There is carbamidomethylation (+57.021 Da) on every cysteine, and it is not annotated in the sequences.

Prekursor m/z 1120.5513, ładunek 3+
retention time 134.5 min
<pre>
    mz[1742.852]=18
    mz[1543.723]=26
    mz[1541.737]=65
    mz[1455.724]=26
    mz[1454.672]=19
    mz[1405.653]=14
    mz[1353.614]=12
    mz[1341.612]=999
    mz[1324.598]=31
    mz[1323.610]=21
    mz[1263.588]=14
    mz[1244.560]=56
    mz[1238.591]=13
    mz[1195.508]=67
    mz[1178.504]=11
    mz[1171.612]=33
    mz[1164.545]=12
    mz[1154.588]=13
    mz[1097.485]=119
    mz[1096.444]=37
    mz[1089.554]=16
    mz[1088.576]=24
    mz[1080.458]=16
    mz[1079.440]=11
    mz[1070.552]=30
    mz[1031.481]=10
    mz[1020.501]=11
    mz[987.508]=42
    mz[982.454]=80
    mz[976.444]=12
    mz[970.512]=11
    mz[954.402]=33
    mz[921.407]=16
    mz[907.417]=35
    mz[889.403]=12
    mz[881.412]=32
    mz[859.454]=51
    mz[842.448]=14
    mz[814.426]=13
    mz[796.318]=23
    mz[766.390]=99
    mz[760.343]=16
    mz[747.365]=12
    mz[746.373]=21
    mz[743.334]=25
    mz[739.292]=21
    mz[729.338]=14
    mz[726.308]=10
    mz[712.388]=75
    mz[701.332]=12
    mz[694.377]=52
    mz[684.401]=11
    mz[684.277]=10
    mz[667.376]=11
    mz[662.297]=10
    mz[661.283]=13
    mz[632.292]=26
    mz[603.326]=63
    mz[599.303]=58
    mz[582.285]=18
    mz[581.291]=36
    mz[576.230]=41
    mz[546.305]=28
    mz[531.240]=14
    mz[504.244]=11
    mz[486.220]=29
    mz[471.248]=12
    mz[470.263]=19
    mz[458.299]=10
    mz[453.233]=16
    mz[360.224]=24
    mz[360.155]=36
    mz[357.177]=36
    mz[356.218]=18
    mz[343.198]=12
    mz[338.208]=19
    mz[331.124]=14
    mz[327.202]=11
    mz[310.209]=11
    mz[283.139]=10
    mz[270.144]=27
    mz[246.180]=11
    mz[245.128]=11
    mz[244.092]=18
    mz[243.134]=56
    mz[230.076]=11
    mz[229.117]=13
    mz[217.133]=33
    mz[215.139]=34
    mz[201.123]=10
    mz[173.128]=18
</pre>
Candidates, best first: {"ELIDQLFQTTTDNVSISIPFDTDYGWNVK": "99%"}
Mods: none
Calculated mass: 3358.6245 Da
Precursor error: +2.2 ppm
Share of listed intensity explained: 77%
Bond coverage: 20 of 28
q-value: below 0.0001
Species: Staphylococcus aureus
Neutral mass: 3358.632 Da
Residues whose order the peaks leave open: E1-L2, T10-I16, V28-K29
Explained peaks: 173.128 [int(SI-CO)], 201.123 [int(SI)], 215.139 [a2], 217.133 [int(PF-CO)], 229.117 [int(ID)], 230.076 [int(DN)], 243.134 [b2], 244.092 [int(DQ)], 245.128 [int(PF)], 246.180 [y2], 331.124 [int(TDN)], 338.208 [b3-H2O], 343.198 [y3-NH3], 356.218 [b3], 357.177 [int(IDQ)], 360.155 [int(PFD)], 360.224 [y3], 453.233 [b4-H2O], 470.263 [int(LIDQ)], 471.248 [b4], 504.244 [int(DQLF)], 546.305 [y4], 576.230 [int(PFDTD)], 581.291 [b5-H2O], 582.285 [b5-NH3], 599.303 [b5], 603.326 [y5], 662.297 [y11-H2O^2+], 694.377 [b6-H2O], 712.388 [b6], 739.292 [int(PFDTDY)], 766.390 [y6], 859.454 [b7], 881.412 [y7], 982.454 [y8], 987.508 [b8], 1070.552 [b9-H2O], 1080.458 [y9-NH3], 1088.576 [b9], 1097.485 [y9], 1171.612 [b10-H2O], 1244.560 [y10], 1323.610 [y11-H2O], 1324.598 [y11-NH3], 1341.612 [y11], 1454.672 [y12], 1541.737 [y13]

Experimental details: The sample was taken from Staphylococcus aureus. The protein sample was treated with trypsin for digestion. MS used: Orbitrap Fusion Lumos.